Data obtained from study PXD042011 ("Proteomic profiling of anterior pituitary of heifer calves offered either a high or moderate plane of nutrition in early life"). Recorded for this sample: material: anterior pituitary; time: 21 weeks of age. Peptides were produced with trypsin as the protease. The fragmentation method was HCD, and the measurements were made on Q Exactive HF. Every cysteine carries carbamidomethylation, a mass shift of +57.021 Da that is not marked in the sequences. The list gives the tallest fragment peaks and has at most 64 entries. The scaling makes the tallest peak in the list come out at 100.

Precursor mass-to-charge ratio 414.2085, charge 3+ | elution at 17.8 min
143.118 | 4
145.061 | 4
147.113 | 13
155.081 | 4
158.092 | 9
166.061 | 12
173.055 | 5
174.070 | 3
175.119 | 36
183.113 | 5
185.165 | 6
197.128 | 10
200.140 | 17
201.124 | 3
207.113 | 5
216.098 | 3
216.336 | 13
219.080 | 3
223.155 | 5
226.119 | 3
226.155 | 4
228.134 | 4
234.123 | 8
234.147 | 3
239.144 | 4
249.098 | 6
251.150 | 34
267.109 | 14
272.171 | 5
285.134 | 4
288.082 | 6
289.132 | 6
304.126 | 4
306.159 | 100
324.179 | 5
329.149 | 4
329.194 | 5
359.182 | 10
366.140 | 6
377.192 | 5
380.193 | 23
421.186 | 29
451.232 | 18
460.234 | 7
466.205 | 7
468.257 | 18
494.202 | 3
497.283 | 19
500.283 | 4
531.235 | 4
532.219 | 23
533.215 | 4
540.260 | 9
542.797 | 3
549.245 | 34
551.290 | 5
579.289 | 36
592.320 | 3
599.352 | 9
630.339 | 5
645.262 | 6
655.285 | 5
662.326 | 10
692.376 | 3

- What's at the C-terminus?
  It is arginine (R).

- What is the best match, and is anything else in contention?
  #1 IHEAQIQDMR	99%

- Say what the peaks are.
  158.092 → y1-NH3
175.119 → y1
223.155 → a2
226.119 → b4 2+
249.098 → int(HE-H2O)
251.150 → b2
267.109 → int(HE)
289.132 → y2-NH3
306.159 → y2
329.149 → int(EAQ)
380.193 → b3
421.186 → y3
451.232 → b4
466.205 → int(HEAQ)
531.235 → y4-H2O
532.219 → y4-NH3
549.245 → y4
551.290 → a5
579.289 → b5
662.326 → y5
692.376 → b6

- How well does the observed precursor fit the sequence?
  Error in ppm: +0.5 (calculated m/z 414.2083).

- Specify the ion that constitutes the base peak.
  Ion y2 is the peak at m/z 306.159: the last 2 residues (MR), charge 1+.